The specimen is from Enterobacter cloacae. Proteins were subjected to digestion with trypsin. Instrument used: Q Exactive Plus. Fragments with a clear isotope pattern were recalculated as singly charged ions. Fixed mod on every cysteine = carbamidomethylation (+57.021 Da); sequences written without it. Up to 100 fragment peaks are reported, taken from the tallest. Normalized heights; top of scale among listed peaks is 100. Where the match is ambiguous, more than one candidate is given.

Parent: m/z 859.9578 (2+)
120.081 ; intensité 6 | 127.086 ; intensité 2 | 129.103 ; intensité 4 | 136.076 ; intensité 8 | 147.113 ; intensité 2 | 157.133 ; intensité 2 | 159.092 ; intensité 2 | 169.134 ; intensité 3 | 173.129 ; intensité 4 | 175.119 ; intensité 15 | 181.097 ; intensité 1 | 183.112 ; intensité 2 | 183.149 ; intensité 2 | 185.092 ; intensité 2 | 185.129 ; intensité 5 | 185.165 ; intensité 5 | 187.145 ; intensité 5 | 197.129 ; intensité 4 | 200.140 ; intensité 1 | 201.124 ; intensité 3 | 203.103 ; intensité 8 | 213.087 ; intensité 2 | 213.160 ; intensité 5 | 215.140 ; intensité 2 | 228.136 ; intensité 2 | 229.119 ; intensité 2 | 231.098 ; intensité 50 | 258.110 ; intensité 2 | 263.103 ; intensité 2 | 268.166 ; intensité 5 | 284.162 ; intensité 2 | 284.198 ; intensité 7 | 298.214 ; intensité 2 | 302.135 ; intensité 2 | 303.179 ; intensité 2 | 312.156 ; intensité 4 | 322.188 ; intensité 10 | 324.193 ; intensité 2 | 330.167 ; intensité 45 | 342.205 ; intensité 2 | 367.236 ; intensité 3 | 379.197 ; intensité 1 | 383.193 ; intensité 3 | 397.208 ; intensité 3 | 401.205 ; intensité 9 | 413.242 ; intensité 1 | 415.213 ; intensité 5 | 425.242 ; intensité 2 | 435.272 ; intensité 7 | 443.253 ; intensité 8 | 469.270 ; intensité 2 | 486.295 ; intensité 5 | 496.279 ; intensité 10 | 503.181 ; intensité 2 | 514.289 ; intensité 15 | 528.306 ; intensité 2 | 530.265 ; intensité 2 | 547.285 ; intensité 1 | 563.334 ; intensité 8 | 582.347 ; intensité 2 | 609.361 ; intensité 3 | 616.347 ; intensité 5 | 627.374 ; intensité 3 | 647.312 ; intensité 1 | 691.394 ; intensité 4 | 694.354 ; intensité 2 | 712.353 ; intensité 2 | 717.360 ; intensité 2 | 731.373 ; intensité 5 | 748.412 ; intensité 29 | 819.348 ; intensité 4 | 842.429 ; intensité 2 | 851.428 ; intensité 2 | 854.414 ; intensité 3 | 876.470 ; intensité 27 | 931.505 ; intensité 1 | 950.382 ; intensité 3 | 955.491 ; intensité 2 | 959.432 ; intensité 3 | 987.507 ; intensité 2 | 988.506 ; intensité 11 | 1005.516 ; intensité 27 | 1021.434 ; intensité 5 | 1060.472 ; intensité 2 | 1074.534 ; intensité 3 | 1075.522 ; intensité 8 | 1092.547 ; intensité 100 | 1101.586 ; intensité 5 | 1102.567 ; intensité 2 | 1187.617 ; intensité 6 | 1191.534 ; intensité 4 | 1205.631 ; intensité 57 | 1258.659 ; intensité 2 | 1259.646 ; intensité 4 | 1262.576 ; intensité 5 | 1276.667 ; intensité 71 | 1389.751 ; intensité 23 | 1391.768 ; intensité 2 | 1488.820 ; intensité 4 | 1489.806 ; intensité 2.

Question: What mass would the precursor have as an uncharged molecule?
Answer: Neutral mass: 1717.901 Da; formula: (m/z − 1.00728) × 2.

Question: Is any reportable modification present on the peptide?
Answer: No, none.

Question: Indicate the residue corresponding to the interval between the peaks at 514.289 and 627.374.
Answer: gap=113.085; residue=leucine or isoleucine (L/I); residue mass=113.084

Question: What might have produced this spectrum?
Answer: TEVIALSEQGQQLFR 99%

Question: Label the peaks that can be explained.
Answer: imm F = 120.08, internal IA-28 = 157.13, internal LS-28 = 173.13, y1 = 175.12, internal LS-18 = 183.11, internal IA = 185.13, internal VI-28 = 185.17, internal LS = 201.12, a2 = 203.10, b2-18 = 213.09, internal VI = 213.16, internal EV = 229.12, b2 = 231.10, internal EQ = 258.11, internal VIA = 284.20, internal IAL = 298.21, b3-18 = 312.16, y2 = 322.19, internal EVI-18 = 324.19, b3 = 330.17, internal EVI = 342.21, internal ALSE = 401.21, internal EVIA = 413.24, b4-18 = 425.24, y3 = 435.27, b4 = 443.25, a5 = 486.30, b5-18 = 496.28, b5 = 514.29, y4 = 563.33, b6-18 = 609.36, b6 = 627.37, y5 = 691.39, y6 = 748.41, y7 = 876.47, y8-18 = 987.51, y8 = 1005.52, y9-18 = 1074.53, y9-17 = 1075.52, y9 = 1092.55, y10-18 = 1187.62, y10 = 1205.63, y11-18 = 1258.66, y11-17 = 1259.65, y11 = 1276.67, y12 = 1389.75, y13 = 1488.82

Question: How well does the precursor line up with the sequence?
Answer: Expected m/z 859.9572; deviation +0.7 ppm.

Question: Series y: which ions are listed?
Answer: y1, y2, y3, y4, y5, y6, y7, y8, y9, y10, y11, y12 and y13.

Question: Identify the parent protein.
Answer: Fructokinase (mak, A0A7H8UKW2), residues 12 to 26.

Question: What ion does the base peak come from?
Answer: m/z 1092.547 = y9; the last 9 residues (SEQGQQLFR), charge 1+.